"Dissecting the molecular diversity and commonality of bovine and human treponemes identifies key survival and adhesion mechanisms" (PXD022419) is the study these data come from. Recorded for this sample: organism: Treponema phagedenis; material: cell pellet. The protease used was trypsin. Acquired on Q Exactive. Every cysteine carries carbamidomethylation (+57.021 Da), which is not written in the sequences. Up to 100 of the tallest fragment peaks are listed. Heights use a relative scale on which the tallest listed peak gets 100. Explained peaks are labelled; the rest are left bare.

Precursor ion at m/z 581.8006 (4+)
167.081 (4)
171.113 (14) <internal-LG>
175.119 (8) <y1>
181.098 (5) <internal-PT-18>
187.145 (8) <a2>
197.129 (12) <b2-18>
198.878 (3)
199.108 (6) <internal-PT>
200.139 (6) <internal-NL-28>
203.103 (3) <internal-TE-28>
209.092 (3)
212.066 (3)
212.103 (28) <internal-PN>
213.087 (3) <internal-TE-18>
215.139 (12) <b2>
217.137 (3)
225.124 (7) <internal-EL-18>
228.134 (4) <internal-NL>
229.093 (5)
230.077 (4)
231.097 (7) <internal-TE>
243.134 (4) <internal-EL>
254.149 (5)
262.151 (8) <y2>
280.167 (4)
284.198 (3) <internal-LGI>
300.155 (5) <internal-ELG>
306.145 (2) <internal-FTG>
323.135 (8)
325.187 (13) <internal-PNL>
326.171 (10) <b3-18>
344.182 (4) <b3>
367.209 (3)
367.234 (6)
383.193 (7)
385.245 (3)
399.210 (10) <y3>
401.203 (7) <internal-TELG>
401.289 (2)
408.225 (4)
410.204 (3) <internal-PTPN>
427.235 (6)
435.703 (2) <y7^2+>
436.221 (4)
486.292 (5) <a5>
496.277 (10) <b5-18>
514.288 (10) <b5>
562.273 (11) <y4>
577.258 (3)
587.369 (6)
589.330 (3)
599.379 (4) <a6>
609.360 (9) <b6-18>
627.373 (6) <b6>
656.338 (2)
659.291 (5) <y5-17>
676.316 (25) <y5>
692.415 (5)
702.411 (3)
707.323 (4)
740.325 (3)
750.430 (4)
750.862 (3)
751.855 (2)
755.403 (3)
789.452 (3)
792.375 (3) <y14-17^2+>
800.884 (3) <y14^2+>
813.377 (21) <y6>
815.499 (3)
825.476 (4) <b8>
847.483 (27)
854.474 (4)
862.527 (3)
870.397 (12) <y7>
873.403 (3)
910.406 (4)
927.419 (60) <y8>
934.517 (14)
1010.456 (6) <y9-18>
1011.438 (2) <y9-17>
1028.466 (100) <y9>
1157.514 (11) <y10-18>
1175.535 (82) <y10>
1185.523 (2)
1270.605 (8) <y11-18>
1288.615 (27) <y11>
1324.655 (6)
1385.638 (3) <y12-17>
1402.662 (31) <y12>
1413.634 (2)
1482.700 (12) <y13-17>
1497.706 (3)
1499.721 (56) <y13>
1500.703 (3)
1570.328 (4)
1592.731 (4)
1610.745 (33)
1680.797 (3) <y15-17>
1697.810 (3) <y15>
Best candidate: LTELGIPTPNLFTGGHNYHSR
Reliability: 0.98
Modified residues: none
Theoretical neutral mass: 2323.1709 Da
Intensity explained: 75%
Bond coverage: 18 of 20
Probable second peptide in the scan: NNSPYWLIR/2 at m/z 581.80, with b2 = 229.093 | y3 = 401.289 | y4 = 587.369 | y5 = 750.430 | y6 = 847.483 | y7 = 934.517